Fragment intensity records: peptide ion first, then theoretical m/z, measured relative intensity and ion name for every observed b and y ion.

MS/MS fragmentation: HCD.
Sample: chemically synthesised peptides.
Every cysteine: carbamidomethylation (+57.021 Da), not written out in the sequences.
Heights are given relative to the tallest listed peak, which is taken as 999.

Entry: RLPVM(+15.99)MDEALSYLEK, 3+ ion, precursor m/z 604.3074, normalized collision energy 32
1198.566;124 <y10>
1067.526;133 <y9>
1059.496;146 <b9>
988.459;138 <b8>
952.499;191 <y8>
859.416;151 <b7>
823.456;244 <y7>
752.419;358 <y6>
744.390;87 <b6>
639.335;460 <y5>
630.310;13 <b11^2>
613.349;538 <b5>
586.794;14 <b10^2>
552.303;141 <y4>
530.252;60 <b9^2>
494.733;51 <b8^2>
466.314;999 <b4>
430.212;40 <b7^2>
389.239;146 <y3>
376.713;15 <y6^2>
372.698;18 <b6^2>
367.245;15 <b3>
307.178;295 <b5^2>
276.155;117 <y2>
270.192;262 <b2>
184.126;35 <b3^2>
147.113;128 <y1>

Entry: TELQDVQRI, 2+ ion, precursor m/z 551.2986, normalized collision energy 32
1000.542;39 <y8>
970.495;4 <b8>
871.500;760 <y7>
758.416;827 <y6>
686.336;4 <b6>
630.357;770 <y5>
587.267;17 <b5>
515.330;324 <y4>
485.751;10 <b8^2>
472.240;14 <b4>
436.253;43 <y7^2>
416.262;186 <y3>
379.711;36 <y6^2>
344.182;100 <b3>
288.203;117 <y2>
258.169;3 <y4^2>
231.098;999 <b2>
132.102;9 <y1>

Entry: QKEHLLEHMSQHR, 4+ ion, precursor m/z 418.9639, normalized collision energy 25
795.368;39 <y6>
658.309;325 <y5>
575.793;339 <y9^2>
527.268;999 <y4>
519.251;913 <y8^2>
515.597;153 <y12^3>
508.270;123 <b8^2>
472.898;90 <y11^3>
462.709;245 <y7^2>
440.236;384 <y3>
429.884;86 <y10^3>
398.188;337 <y6^2>
384.198;211 <y9^3>
346.503;47 <y8^3>
329.658;528 <y5^2>
312.178;256 <y2>
264.138;122 <y4^2>
175.119;340 <y1>
156.593;23 <y2^2>

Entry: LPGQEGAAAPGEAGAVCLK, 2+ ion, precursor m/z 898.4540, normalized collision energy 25
1585.764;86 <y17>
1400.684;136 <y15>
1277.612;67 <b15>
1271.641;186 <y14>
1214.620;65 <y13>
1143.583;221 <y12>
1072.546;295 <y11>
1001.508;999 <y10>
841.912;434 <y18^2>
795.400;416 <b9>
793.386;84 <y17^2>
724.362;235 <b8>
718.392;129 <y7>
653.325;106 <b7>
647.354;42 <y6>
525.267;148 <b5>
519.296;79 <y4>
420.228;145 <y3>
396.224;104 <b4>
147.113;37 <y1>

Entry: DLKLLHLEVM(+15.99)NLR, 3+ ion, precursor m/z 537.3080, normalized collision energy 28
1027.535;38 <y8>
962.567;18 <b8>
890.476;223 <y7>
833.524;28 <b7>
777.392;374 <y6>
747.945;17 <y12^2>
720.440;305 <b6>
718.403;23 <b12^2>
691.403;999 <y11^2>
661.860;25 <b11^2>
648.350;338 <y5>
627.355;599 <y10^2>
604.839;24 <b10^2>
583.381;96 <b5>
570.813;187 <y9^2>
549.281;190 <y4>
514.271;326 <y8^2>
481.787;269 <b8^2>
470.297;90 <b4>
445.742;158 <y7^2>
417.266;155 <b7^2>
402.246;81 <y3>
389.200;7 <y6^2>
360.724;436 <b6^2>
357.213;28 <b3>
324.679;45 <y5^2>
288.203;22 <y2>
275.144;6 <y4^2>
229.118;142 <b2>
175.119;73 <y1>

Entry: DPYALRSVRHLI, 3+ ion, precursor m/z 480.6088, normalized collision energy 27
724.446;11 <y6>
662.896;94 <y11^2>
654.862;76 <b11^2>
614.370;999 <y10^2>
598.320;111 <b10^2>
538.346;11 <y4>
532.838;534 <y9^2>
529.791;12 <b9^2>
497.319;153 <y8^2>
447.187;23 <b4>
440.777;27 <y7^2>
402.206;2 <b7^2>
382.245;9 <y3>
376.150;43 <b3>
358.690;15 <b6^2>
245.186;23 <y2>
213.087;116 <b2>
132.102;42 <y1>

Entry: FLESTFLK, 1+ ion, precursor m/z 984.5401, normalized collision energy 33
837.472;132 <y7>
725.350;137 <b6>
724.388;401 <y6>
595.345;713 <y5>
578.282;311 <b5>
508.313;401 <y4>
477.234;156 <b4>
407.265;726 <y3>
390.202;739 <b3>
261.160;999 <b2>
260.197;492 <y2>
147.113;316 <y1>

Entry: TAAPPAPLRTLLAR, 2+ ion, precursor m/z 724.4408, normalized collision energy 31
1273.763;297 <b13>
1202.726;44 <b12>
1107.700;82 <y10>
939.610;34 <y8>
673.917;102 <y13^2>
638.398;189 <y12^2>
602.880;999 <y11^2>
573.372;105 <y5>
509.272;30 <b6>
341.182;36 <b4>
246.156;30 <y2>
244.129;185 <b3>
175.119;646 <y1>
173.092;267 <b2>

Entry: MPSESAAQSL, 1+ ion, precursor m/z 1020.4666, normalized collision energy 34
889.426;259 <y9>
802.340;500 <b8>
674.281;888 <b7>
603.244;999 <b6>
532.207;716 <b5>
445.175;997 <b4>
347.193;185 <y3>
316.133;760 <b3>
229.101;558 <b2>
219.134;140 <y2>
132.102;144 <y1>

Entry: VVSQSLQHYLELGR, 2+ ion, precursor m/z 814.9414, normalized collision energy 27
1454.764;18 <b13>
1430.739;147 <y12>
1397.742;55 <b12>
1343.707;30 <y11>
1284.658;85 <b11>
1215.648;175 <y10>
1155.616;66 <b10>
1128.616;125 <y9>
1042.532;72 <b9>
1015.532;249 <y8>
887.473;384 <y7>
879.468;101 <b8>
765.407;166 <y13^2>
750.414;235 <y6>
742.409;62 <b7>
715.873;999 <y12^2>
672.357;100 <y11^2>
614.351;44 <b6>
608.328;110 <y10^2>
587.351;145 <y5>
564.812;27 <y9^2>
508.270;9 <y8^2>
501.267;57 <b5>
474.267;128 <y4>
444.240;15 <y7^2>
414.235;22 <b4>
345.224;190 <y3>
286.176;35 <b3>
232.140;131 <y2>
199.144;151 <b2>
175.119;45 <y1>

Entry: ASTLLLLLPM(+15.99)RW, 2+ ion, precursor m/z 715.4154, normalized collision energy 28
1271.754;7 <y10>
1170.707;22 <y9>
1057.623;206 <y8>
944.539;467 <y7>
831.455;568 <y6>
825.544;41 <b8>
718.370;566 <y5>
712.460;165 <b7>
605.286;999 <y4>
599.376;244 <b6>
508.234;13 <y3>
486.292;230 <b5>
373.208;171 <b4>
361.198;27 <y2>
260.124;61 <b3>
205.097;41 <y1>
159.076;8 <b2>